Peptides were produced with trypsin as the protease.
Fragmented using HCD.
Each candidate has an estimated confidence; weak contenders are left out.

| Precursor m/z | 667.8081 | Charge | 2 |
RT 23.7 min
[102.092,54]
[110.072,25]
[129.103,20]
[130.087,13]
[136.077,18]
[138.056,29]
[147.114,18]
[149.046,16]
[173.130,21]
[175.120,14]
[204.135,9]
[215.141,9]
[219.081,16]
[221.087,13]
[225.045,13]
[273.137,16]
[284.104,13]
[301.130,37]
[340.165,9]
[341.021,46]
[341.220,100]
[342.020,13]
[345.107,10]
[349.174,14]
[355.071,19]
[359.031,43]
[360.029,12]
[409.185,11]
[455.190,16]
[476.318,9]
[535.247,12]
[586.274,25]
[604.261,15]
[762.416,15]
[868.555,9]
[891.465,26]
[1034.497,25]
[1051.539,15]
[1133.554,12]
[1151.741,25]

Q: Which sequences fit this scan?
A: YHEEQIWSDK
Match probability: 0.99

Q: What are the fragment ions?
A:
* 147.11 = y1
* 349.17 = y3
* 535.25 = y4
* 1034.50 = y8
* 586.27 = y9²⁺
* 301.13 = b2
* 129.10 = y1-H2O
* 130.09 = y1-NH3
* 273.14 = a2
* 110.07 = immonium H
* 136.08 = immonium Y

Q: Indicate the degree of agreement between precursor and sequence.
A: The deviation from the calculated m/z of 667.8042 is +5.8 ppm.